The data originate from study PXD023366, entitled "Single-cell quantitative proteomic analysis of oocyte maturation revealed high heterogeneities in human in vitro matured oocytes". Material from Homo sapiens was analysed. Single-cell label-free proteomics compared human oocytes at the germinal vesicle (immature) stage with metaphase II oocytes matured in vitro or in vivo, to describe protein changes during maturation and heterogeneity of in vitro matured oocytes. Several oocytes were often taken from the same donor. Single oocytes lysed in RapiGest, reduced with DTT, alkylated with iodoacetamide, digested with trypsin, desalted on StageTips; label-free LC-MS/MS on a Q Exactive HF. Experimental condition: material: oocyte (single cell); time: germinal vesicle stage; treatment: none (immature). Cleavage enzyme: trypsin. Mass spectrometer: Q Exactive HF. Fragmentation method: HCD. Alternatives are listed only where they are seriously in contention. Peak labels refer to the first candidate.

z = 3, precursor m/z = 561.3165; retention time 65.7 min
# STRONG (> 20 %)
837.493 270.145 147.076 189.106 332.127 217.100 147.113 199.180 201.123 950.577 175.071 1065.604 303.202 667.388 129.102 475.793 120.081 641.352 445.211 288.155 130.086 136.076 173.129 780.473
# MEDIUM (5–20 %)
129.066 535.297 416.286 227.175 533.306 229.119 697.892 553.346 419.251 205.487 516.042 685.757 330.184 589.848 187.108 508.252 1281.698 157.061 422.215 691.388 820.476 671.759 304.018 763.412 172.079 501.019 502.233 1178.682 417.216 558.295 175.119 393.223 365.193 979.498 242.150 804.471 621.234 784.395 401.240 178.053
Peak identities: 147.113 = y_1+, 303.202 = y_3+, 416.286 = y_4+, 553.346 = y_5+, 667.388 = y_6+, 780.473 = y_7+, 837.493 = y_8+, 419.251 = y_8++, 950.577 = y_9+, 475.793 = y_9++, 1065.604 = y_10+, 533.306 = y_10++, 1178.682 = y_11+, 589.848 = y_11++, 1281.698 = y_12+, 641.352 = y_12++, 697.892 = y_13++, 175.071 = b_2+, 288.155 = b_3+, 401.240 = b_4+, 129.102 = y_1-H2O+, 130.086 = y_1-NH3+, 157.061 = b_2-H2O+, 270.145 = b_3-H2O+, 147.076 = a_2+, 173.129 = int(SL-CO), 189.106 = int(LC-CO), 199.180 = int(LL-CO), 201.123 = int(SL), 217.100 = int(LC), 227.175 = int(LL), 229.119 = int(LD), 330.184 = int(LLC), 332.127 = int(CLD), 365.193 = int(LNH), 417.216 = int(SLLC), 422.215 = int(GLNH), 445.211 = int(LCLD)
Peptide candidates:
  SSLLCLDLGLNHIGVK 99%
Molecular formula: C74H128N20O22S | Monoisotopic mass: 1680.9233 Da | Precursor error: +2.6 ppm | Matched intensity: 79% | Bond coverage: 13 of 15 | Taxon: Homo sapiens | Observed mass: 1680.928 Da | Stretches of unproven order: G14-V15